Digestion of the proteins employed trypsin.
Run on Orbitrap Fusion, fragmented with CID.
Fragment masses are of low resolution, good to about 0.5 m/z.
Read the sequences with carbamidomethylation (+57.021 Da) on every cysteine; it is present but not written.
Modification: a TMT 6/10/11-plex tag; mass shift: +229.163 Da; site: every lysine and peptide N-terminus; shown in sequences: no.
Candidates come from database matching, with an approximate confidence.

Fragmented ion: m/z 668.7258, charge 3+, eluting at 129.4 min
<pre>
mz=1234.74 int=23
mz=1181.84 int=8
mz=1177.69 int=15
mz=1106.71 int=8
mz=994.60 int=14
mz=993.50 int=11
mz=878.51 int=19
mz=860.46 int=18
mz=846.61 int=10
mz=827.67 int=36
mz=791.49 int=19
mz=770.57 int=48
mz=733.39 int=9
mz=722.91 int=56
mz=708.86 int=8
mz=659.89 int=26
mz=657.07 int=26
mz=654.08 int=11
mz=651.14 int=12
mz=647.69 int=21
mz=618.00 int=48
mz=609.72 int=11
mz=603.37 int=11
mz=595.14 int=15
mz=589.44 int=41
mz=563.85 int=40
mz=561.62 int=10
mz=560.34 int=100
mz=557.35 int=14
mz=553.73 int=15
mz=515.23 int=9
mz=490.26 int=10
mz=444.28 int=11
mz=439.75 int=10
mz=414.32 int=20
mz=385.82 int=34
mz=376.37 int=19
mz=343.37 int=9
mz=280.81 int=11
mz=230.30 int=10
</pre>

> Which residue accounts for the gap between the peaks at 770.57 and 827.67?
It works out to 57.10, which fits glycine (G) (residue mass 57.02).

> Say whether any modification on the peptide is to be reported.
Modifications to report: none.

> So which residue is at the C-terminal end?
It is lysine (K).

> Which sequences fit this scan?
TLAYLSPMAGPLPSK [very strong]

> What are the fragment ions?
  560.34 y3
  722.91 b12++
  770.57 y5
  618.00 b10++
  589.44 b9++
  563.85 y9++
  827.67 y6
  385.82 y5++
  1234.74 b10
  414.32 y6++
  878.51 b6
  791.49 b5
  376.37 y1
  860.46 b6-H2O
  1177.69 b9
  553.73 b8++
  280.81 y3++
  444.28 b2
  515.23 y8++ or b3
  1106.71 b8

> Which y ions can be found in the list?
y1, y3, y5, y6 and y9.

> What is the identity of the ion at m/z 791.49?
That peak, m/z 791.49, is b5: the first 5 residues (TLAYL), charge 1+.